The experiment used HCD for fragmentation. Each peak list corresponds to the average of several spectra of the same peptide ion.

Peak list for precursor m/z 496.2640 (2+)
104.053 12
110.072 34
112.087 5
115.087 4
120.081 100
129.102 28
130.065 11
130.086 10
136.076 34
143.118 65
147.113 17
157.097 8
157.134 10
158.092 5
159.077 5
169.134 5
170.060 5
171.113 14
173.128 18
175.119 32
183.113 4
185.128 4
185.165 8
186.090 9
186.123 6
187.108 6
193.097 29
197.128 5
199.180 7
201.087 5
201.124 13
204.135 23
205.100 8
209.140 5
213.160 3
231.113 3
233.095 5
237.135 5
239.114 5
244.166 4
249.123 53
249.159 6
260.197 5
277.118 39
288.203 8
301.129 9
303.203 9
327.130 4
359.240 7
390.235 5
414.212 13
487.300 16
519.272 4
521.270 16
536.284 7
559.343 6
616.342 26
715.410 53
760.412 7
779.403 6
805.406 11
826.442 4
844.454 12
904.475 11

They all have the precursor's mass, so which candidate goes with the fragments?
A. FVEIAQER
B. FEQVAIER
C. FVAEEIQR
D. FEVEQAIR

D - FEVEQAIR. Matched ions (b and y): 3 for A, 4 for B, 2 for C and 8 for D.

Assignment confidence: 99%
Fragment annotation:
112.087 → imm(R-NH3)
120.081 → imm(F)
157.134 → AI-CO internal
158.092 → y1-NH3
175.119 → y1
185.128 → AI internal
249.123 → a2
277.118 → b2
288.203 → y2
359.240 → y3
414.212 → y7-NH3^2+
487.300 → y4
616.342 → y5
715.410 → y6
826.442 → y7-H2O
844.454 → y7